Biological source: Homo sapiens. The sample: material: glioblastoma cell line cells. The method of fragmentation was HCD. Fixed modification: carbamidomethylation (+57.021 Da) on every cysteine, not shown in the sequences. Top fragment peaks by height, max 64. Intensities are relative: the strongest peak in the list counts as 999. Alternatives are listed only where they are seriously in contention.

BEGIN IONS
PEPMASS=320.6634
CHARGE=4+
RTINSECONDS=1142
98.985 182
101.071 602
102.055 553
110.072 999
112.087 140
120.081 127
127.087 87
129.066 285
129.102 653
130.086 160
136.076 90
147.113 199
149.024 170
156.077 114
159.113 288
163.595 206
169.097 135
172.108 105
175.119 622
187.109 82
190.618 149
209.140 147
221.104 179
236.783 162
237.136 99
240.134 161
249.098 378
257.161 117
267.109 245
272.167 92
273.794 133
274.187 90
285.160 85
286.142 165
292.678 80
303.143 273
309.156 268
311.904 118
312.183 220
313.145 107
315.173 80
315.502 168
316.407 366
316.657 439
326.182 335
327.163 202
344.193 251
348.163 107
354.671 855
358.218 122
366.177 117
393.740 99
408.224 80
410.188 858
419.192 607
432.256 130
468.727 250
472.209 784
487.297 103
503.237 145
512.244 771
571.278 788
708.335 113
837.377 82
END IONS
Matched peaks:
- 175.119: y1
- 472.209: y3
- 571.278: y4
- 286.142: y4^2
- 708.335: y5
- 354.671: y5^2
- 236.783: y5^3
- 837.377: y6
- 419.192: y6^2
- 468.727: y7^2
- 512.244: y8^2
- 257.161: b3
- 344.193: b4
- 410.188: y6-H2O^2
- 503.237: y8-H2O^2
- 169.097: b2-NH3
- 240.134: b3-NH3
- 120.081: b3-H2O^2
- 326.182: b4-H2O
- 327.163: b4-NH3
- 163.595: b4-H2O^2
- 316.407: p-NH3^4
- 101.071: internal GA-CO
- 129.066: internal GA
- 159.113: internal SV-CO
- 187.109: internal SV
- 209.140: internal HV-CO
- 237.136: internal HV
- 249.098: internal EH-H2O
- 267.109: internal EH
- 366.177: internal VEH
- 102.055: imm(E)
- 110.072: imm(H)
- 112.087: imm(R-NH3)
- 316.657: p-NH3^4 13C
Potential peptides:
* KGASVEHVCHR, probability 0.99
Chemical formula: C52H86N20O16S
Backbone bonds with an ion: 7 of 10
Protein's organism: Homo sapiens
Precursor neutral mass: 1278.624 Da
Order taken from the database: K1-A3, C9-H10